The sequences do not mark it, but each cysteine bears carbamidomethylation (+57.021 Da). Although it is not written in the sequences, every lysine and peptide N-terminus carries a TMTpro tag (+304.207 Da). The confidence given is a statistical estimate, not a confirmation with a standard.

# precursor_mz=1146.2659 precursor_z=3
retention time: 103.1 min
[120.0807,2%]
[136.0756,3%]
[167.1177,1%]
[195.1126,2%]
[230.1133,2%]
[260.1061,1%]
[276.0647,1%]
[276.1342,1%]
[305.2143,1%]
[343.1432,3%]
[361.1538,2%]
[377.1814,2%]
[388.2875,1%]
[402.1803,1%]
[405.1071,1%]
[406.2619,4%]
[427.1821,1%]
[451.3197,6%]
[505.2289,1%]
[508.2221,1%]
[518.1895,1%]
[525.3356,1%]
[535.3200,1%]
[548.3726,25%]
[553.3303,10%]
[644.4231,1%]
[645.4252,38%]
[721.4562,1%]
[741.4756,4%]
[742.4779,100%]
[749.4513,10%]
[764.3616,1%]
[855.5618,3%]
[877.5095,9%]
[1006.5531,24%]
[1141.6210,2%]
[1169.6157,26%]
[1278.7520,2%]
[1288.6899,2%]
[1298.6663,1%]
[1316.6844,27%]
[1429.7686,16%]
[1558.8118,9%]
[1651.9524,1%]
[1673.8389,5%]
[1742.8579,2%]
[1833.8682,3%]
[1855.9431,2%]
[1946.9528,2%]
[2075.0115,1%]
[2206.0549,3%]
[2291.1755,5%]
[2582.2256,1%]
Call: TFPVQEYFLEDCIQMTQFIPPPK
Assignment confidence: firm
Molecular formula: C148[13C]14H244N30[15N]4O43S2
Mass error: +0.4 ppm
Protein's organism: Rattus norvegicus
Assignments:
y(1)	451.3197
y(2)	548.3726
y(3)	645.4252
y(4)	742.4779
y(5)	855.5618
b(1)	406.2619
b(2)	553.3303
b(4)	749.4513
b(5)	877.5095
b(6)	1006.5531
b(7)	1169.6157
b(8)	1316.6844
b(9)	1429.7686
b(10)	1558.8118
b(11)	1673.8389
b(12)	1833.8682
b(13)	1946.9528
b(14)	2075.0115
b(15)	2206.0549
b(18)	2582.2256
b(2)-H2O	535.3200
b(8)-H2O	1298.6663
a(2)	525.3356
a(4)	721.4562
a(7)	1141.6210
a(8)	1288.6899
internal PP-CO	167.1177
internal PP	195.1126
internal TQ	230.1133
internal QM	260.1061
internal DC	276.0647
internal QF	276.1342
internal QMT-H2O	343.1432
internal QMT	361.1538
internal TQF	377.1814
internal CIQ	402.1803
internal EDC	405.1071
internal FLED	505.2289
internal MTQF	508.2221
internal LEDC	518.1895
internal PVQEYF	764.3616
immonium F	120.0807
immonium Y	136.0756
whole tag	305.2143

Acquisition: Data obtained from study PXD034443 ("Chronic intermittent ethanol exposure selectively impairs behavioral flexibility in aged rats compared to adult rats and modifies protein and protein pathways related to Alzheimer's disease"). Sampled organism(s): Rattus norvegicus. Conditions of this sample: material: hippocampus; time: aged (70 weeks old at start); tmt mix: ethanol gavage and water gavage rats; fraction: 8. Peptides were produced with trypsin as the protease. MS/MS acquired on Q Exactive HF.